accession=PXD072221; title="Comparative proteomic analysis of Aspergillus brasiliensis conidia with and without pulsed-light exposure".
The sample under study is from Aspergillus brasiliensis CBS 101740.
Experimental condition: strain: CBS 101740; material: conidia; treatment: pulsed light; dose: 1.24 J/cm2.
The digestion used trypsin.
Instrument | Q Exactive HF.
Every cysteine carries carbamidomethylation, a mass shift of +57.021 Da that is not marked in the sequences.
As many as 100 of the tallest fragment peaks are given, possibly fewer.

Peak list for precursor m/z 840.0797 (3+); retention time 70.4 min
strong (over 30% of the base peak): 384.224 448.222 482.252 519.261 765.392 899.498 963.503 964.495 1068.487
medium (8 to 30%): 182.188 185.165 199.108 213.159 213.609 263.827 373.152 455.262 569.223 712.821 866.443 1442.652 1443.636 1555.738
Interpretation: VLDEVHDLM[Oxidation]ETSGLPTFVAPM[Oxidation]GK
How sure: fairly confident
PTMs: oxidation on M9 and oxidation on M21; Elemental formula: C110H176N26O37S2; Mass error: +1.6 ppm; Backbone bonds with an ion: 8 of 22; Species: Aspergillus brasiliensis; Order not shown by the fragments: V1-L2, D3-M9, E10-G13, F17-V18, P20-K23
Fragment assignments:
ion	m/z
a(2)	185.165
PT internal	199.108
b(2)	213.159
APM[Oxidation]G internal	373.152
y(4)-64	384.224
y(4)	448.222
y(5)-64	455.262
y(9)^2+	482.252
y(5)	519.261
b(13)-18^2+	712.821
y(7)	765.392
y(8)	866.443
y(9)-64	899.498
y(9)	963.503
b(9)	1068.487
b(13)	1442.652
b(14)	1555.738